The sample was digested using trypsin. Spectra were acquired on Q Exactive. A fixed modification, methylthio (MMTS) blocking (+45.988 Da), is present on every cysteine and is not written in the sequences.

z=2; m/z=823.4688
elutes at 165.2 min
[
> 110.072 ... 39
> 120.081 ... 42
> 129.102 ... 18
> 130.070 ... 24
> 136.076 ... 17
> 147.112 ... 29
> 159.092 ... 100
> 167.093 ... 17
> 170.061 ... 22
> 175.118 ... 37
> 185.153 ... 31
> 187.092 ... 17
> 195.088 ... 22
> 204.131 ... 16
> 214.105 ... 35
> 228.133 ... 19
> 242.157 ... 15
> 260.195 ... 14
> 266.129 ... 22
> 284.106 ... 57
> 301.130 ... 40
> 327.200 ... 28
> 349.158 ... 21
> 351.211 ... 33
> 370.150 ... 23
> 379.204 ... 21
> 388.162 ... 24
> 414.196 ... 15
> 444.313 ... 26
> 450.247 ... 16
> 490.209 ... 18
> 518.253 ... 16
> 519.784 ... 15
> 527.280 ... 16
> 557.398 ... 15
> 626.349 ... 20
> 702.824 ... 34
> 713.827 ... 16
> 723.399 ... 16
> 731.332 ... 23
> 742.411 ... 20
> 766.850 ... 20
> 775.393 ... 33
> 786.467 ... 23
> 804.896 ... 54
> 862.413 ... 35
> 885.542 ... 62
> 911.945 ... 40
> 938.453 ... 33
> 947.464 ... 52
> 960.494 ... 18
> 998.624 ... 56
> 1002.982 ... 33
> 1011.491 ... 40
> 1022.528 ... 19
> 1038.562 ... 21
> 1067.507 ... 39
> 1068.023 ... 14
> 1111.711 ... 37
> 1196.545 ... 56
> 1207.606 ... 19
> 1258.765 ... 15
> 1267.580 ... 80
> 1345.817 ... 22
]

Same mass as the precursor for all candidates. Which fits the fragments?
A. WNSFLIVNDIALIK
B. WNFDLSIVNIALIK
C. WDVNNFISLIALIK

Answer: A
How many b and y ions does each candidate match? 12 for A, 6 for B and 4 for C.

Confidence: 99%
Peaks accounted for: 147.112 (y1) | 260.195 (y2) | 444.313 (y4) | 557.398 (y5) | 786.467 (y7) | 885.542 (y8) | 998.624 (y9) | 1111.711 (y10) | 1258.765 (y11) | 1345.817 (y12) | 301.130 (b2) | 388.162 (b3) | 129.102 (y1-H2O) | 284.106 (b2-NH3) | 370.150 (b3-H2O) | 327.200 (internal-IVN) | 414.196 (internal-NDIA) | 120.081 (immonium F) | 159.092 (immonium W)
Another precursor seems to contribute: IAGHAEEYGAETLER/2 at m/z 823.39, with 175.118 (y1) | 450.247 (b5) | 775.393 (y7) | 938.453 (y8) | 1196.545 (y10) | 1267.580 (y11)